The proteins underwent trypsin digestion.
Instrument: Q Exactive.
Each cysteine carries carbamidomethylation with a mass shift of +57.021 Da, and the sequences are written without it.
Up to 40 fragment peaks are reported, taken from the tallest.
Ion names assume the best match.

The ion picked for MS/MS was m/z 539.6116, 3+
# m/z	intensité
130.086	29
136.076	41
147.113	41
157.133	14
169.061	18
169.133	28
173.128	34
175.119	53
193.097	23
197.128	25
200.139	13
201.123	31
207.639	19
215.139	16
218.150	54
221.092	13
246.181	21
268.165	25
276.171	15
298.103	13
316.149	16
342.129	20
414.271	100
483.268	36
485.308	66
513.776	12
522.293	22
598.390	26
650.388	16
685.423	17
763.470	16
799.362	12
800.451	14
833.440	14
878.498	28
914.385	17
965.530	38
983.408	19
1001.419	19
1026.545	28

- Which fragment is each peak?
  y1 +K: 147.113
y2 +A: 218.150
y4 +PV: 414.271
y4++: 207.639
y5 +A: 485.308
y6 +L: 598.390
y7 +S: 685.423
y8 +D: 800.451
y10 +PE: 1026.545
y10++: 513.776
y1-NH3: 130.086
y2-H2O: 200.139
y2-NH3: 201.123
b2-H2O: 169.061
b3-H2O: 298.103
b7-H2O: 799.362
b8-H2O: 914.385
b9-H2O: 1001.419
int. PV-CO: 169.133
int. PV: 197.128
int. APV: 268.165
int. FK: 276.171
int. DSL: 316.149
int. PED: 342.129

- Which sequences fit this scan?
  EGEFKPEDSLAPVAK [confident]